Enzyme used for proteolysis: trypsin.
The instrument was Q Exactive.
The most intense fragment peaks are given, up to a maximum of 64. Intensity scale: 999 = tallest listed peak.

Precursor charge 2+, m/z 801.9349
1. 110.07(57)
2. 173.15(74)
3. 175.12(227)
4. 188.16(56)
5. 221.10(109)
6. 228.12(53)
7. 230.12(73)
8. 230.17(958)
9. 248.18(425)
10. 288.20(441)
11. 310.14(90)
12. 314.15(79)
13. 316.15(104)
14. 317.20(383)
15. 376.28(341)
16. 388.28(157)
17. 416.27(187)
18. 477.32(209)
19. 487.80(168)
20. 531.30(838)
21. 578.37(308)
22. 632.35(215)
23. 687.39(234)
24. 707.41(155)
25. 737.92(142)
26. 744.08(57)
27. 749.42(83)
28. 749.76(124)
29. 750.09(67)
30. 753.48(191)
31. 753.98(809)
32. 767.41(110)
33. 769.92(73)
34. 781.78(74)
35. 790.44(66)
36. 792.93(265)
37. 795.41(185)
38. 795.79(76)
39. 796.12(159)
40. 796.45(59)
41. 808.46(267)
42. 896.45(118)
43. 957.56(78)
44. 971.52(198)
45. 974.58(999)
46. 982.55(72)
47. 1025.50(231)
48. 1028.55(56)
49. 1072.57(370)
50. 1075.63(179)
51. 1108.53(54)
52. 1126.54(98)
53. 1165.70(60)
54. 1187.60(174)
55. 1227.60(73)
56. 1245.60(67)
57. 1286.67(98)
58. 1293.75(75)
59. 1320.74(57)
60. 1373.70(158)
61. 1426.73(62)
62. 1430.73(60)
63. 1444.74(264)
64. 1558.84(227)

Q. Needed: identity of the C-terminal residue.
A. Lysine (K)

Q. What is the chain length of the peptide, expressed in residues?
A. The peptide is 10 residues long.

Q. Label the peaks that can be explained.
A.
m/z 376.28: y1
m/z 477.32: y2
m/z 578.37: y3
m/z 707.41: y4
m/z 808.46: y5
m/z 971.52: y6
m/z 1072.57: y7
m/z 1187.60: y8
m/z 1286.67: y9
m/z 317.20: b1
m/z 416.27: b2
m/z 531.30: b3
m/z 632.35: b4
m/z 795.41: b5
m/z 896.45: b6
m/z 1025.50: b7
m/z 1126.54: b8
m/z 1227.60: b9
m/z 790.44: y5-H2O
m/z 1108.53: b8-H2O
m/z 388.28: a2
m/z 767.41: a5
m/z 792.93: precursor-H2O++
m/z 316.15: VDT internal
m/z 230.17: cleaved tag

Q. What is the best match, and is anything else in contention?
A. (+229.16)-SVDTYTETTK(+229.16)
Estimated probability: 99%

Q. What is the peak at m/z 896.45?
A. m/z 896.45 = b6; the first 6 residues (SVDTYT), charge 1+.

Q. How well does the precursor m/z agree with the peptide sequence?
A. Since the calculated m/z is 801.9350, the error works out to -0.1 ppm.

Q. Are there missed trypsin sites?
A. Missed sites: 0.